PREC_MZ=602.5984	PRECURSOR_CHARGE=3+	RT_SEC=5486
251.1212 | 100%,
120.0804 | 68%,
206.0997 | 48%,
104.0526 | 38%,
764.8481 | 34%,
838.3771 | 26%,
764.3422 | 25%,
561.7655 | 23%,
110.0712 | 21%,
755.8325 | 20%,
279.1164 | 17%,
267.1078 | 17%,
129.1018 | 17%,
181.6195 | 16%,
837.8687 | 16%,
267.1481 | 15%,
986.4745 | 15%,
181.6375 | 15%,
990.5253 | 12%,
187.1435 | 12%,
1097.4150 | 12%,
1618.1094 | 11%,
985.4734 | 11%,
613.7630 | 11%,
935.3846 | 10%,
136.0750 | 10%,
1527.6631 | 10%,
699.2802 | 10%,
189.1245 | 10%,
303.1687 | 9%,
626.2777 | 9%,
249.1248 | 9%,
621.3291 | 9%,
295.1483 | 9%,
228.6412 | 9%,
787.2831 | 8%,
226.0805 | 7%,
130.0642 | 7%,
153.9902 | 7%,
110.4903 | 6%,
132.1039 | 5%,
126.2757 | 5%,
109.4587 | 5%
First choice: MFFEEHEDYKFNGL
Confidence: 99%
Formula: C84H112N18O25S
Precursor error: -1.8 ppm
Share of listed intensity explained: 62%
Bond coverage: 8 of 13
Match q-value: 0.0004
Termini: one end was not made by the enzyme
Order not shown by the fragments: F3-E4, E7-F11
Ion assignments:
104.0526: imm(M)
110.0712: imm(H)
120.0804: imm(F)
132.1039: y1
136.0750: imm(Y)
189.1245: y2
251.1212: a2
267.1078: internal EH
279.1164: b2
303.1687: y3
561.7655: y9++
626.2777: y10++
755.8325: y12-NH3++
764.3422: y12++
764.8481: y12++ isotope
837.8687: y13++
838.3771: y13++ isotope
985.4734: y8
1527.6631: y12

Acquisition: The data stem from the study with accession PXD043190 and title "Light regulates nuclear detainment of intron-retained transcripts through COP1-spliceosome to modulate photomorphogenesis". Taxon: Arabidopsis thaliana. Sample details: genotype: DCS2 overexpression (YFP tag); treatment: immunoprecipitation bait DCS2 (YFP tag). Digest: trypsin. Run on Orbitrap Fusion, fragmented with HCD.